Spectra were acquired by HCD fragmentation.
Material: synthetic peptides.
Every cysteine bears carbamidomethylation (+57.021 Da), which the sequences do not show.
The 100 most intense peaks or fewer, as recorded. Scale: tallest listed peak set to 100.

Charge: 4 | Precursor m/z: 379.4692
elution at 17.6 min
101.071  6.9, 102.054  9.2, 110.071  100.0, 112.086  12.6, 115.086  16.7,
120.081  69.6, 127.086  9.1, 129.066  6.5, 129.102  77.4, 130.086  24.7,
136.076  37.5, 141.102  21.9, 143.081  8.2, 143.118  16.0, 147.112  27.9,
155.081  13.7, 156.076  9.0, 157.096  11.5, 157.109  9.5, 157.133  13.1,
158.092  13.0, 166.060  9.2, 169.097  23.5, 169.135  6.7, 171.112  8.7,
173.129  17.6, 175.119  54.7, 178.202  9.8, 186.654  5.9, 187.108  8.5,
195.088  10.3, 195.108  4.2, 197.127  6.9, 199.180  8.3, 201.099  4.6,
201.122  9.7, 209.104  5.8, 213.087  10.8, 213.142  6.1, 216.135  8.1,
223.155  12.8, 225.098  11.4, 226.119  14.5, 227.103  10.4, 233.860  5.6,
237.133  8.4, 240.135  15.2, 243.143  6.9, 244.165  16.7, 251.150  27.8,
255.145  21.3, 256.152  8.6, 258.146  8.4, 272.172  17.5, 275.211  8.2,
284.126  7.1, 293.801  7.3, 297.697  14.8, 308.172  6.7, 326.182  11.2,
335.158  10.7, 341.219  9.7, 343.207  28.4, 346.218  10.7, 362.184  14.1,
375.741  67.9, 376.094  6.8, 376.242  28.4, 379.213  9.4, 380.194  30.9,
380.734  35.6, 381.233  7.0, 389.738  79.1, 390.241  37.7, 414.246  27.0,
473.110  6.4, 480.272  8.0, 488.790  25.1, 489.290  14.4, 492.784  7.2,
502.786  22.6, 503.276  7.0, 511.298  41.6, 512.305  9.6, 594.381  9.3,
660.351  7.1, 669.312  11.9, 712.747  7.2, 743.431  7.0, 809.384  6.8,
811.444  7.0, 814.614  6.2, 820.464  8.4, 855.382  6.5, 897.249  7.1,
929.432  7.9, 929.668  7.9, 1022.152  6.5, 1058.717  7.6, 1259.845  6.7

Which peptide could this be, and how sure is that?
RPLRAPSPEPAAPR
Est. probability: 99%

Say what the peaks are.
102.054 E immonium
112.086 R-NH3 immonium
157.109 y1-H2O
158.092 y1-NH3
175.119 y1
237.133 b2-NH3
240.135 internal-PAA
255.145 y2-NH3
256.152 y5++
272.172 y2
297.697 b5++
326.182 y3-NH3
343.207 y3
346.218 b6++
389.738 b7++
390.241 b7++ isotope
414.246 y4
502.786 b9++
511.298 y5
512.305 y5 isotope
594.381 b5